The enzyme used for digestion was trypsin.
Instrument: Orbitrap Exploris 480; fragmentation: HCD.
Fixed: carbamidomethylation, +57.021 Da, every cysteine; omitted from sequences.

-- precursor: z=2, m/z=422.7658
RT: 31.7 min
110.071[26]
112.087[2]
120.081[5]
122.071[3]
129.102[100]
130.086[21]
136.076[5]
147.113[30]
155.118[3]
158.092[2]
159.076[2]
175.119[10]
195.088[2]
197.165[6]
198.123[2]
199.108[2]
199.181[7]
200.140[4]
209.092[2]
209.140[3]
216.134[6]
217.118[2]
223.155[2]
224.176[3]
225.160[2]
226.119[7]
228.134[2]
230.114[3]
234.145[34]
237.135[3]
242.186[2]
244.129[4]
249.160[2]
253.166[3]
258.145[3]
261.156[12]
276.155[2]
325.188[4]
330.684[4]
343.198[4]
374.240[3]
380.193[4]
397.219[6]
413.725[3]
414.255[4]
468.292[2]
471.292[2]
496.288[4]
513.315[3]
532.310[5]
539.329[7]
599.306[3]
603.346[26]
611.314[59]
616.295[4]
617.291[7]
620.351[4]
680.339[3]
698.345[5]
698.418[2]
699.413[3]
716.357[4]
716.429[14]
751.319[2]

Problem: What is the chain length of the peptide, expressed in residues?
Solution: It has 8 residues.

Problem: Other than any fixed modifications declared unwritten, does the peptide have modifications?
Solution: None.

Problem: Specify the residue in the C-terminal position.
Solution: K (lysine).

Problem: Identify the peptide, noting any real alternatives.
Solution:
- KLAGTINK 99%

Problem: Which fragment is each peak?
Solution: 147.11 is y1, 261.16 is y2, 374.24 is y3, 532.31 is y5, 603.35 is y6, 716.43 is y7, 242.19 is b2, 471.29 is b5, 698.42 is b7, 129.10 is y1-H2O, 130.09 is y1-NH3, 244.13 is y2-NH3, 258.15 is y5-NH3 2+, 224.18 is b2-H2O, 225.16 is b2-NH3, 414.26 is precursor-NH3 2+, 230.11 is AGT internal, 343.20 is LAGT internal

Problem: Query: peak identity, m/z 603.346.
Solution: m/z 603.346 is assigned as y6, that is, the last 6 residues (AGTINK), charge 1+.

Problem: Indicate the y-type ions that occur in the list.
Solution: y1, y2, y3, y5, y6 and y7.

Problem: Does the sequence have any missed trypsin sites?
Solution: Number missed: 1, directly after K1.

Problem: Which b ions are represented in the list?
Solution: b2, b5 and b7.